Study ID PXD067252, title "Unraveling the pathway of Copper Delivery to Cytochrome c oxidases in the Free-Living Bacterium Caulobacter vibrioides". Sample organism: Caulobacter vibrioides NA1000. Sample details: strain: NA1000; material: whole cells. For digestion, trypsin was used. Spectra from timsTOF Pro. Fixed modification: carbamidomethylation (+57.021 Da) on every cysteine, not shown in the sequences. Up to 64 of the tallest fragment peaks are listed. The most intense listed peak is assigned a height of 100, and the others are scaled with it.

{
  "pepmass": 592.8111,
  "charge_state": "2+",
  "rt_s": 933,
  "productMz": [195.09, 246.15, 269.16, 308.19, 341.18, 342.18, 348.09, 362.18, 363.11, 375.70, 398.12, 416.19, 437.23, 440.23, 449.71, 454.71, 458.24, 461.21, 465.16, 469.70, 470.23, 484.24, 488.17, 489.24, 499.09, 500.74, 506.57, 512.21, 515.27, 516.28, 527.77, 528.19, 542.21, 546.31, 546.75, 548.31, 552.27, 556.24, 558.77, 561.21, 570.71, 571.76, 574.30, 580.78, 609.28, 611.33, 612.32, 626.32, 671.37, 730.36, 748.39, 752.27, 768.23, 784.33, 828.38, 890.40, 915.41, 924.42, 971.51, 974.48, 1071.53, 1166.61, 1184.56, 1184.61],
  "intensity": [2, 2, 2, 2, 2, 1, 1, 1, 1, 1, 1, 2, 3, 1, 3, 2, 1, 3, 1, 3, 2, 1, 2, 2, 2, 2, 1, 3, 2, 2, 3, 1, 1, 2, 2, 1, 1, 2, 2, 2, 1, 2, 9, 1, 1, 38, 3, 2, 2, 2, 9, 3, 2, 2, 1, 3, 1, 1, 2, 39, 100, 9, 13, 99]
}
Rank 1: LPPEHPGPQGR
Match probability: 99%
Other contenders: none found
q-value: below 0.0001
Protein: DNA mismatch repair protein MutL (mutL, B8H173)
Residues: 204-214
Interpreted peaks:
308.19,b3+
440.23,y4-NH3+
461.21,internal-PPEH
546.31,a5+
574.30,b5+
611.33,y6+
748.39,y7+
974.48,y9+
1071.53,y10+
1184.61,precursor+